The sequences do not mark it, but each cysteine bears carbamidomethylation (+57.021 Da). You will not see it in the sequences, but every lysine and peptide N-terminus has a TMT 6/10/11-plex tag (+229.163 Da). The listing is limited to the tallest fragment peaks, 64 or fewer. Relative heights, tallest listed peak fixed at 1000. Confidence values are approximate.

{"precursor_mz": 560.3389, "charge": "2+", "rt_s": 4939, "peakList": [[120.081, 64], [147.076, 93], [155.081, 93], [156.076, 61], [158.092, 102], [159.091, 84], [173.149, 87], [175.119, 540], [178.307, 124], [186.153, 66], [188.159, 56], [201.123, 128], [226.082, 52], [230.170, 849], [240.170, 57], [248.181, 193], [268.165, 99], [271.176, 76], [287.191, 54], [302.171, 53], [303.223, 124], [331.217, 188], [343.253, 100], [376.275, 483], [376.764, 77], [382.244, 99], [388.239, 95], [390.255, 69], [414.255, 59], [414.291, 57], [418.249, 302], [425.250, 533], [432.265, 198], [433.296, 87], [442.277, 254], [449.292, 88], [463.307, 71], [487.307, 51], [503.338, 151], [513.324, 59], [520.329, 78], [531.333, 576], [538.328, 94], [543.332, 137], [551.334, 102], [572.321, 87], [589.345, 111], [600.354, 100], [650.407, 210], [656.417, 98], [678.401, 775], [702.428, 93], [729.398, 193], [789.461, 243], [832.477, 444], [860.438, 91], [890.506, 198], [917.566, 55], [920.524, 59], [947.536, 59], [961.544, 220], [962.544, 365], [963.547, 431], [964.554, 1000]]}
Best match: TSLFPGIR [0.99]
Calculated mass: 1118.6651 Da | Intensity explained: 53% | Bonds covered: 6 of 7 | Source protein: 2-acylglycerol O-acyltransferase 2 (Mogat2, Q80W94) | Species: Mus musculus | Precursor neutral mass: 1118.663 Da | Cleavage: one end was not made by the enzyme | Order not shown by the fragments: P5-G6
Marked peaks: immonium F = 120.081; PG internal = 155.081; y1-NH3 = 158.092; y1 = 175.119; SL internal = 201.123; cleaved tag = 230.170; PGI internal = 268.165; y2-NH3 = 271.176; a1 = 303.223; b1 = 331.217; a2 = 390.255; b2 = 418.249; y4-NH3 = 425.250; y4 = 442.277; a3 = 503.338; b3-H2O = 513.324; b3 = 531.333; parent-H2O++ = 551.334; y5-NH3 = 572.321; y5 = 589.345; a4 = 650.407; b4 = 678.401; y6 = 702.428; y7 = 789.461; b6 = 832.477

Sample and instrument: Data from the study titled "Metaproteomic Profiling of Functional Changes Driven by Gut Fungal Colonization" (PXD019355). Species: Mus musculus. Digest: trypsin. Note that the data were acquired on Orbitrap Fusion Lumos with HCD fragmentation.